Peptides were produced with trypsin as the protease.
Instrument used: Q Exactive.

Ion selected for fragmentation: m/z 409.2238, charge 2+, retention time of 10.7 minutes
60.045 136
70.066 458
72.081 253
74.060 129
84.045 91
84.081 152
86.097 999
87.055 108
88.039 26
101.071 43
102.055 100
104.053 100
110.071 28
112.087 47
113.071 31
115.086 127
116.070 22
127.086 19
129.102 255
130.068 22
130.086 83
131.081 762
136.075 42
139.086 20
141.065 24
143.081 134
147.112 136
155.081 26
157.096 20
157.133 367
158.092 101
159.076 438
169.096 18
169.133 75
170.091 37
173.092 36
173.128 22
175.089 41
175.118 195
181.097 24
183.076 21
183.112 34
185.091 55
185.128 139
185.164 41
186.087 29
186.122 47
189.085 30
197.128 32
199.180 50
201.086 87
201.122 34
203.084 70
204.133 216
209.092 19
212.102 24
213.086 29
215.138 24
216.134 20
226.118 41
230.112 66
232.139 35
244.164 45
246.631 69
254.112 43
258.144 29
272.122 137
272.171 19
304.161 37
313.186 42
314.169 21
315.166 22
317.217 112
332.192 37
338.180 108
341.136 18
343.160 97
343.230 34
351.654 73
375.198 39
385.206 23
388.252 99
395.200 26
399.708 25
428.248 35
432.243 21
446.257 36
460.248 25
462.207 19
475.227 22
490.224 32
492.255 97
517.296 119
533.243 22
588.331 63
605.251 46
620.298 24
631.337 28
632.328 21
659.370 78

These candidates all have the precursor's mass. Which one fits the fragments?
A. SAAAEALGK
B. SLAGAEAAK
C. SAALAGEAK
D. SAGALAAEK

The answer is A. Matched b and y ions stand at 9 for A, 2 for B, 5 for C and 3 for D.

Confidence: 99%
Peak annotations: a1 at 60.045, immonium E-H2O at 84.045, immonium K-NH3 at 84.081, immonium L/I at 86.097, immonium E at 102.055, y1-H2O at 129.102, y1-NH3 at 130.086, a2 at 131.081, b2-H2O at 141.065, y1 at 147.112, b2 at 159.076, y2-H2O at 186.122, y2 at 204.133, b3-H2O at 212.102, b3 at 230.112, int. AAE-H2O at 254.112, int. AAE at 272.122, y3 at 317.217, int. AAAE at 343.160, y4 at 388.252, y5 at 517.296, y6 at 588.331, y7 at 659.370
Probably co-isolated: ALEAVGQK [z=2] - b2 at 185.128, b3 at 314.169, y3 at 332.192, b4 at 385.206, y6 at 631.337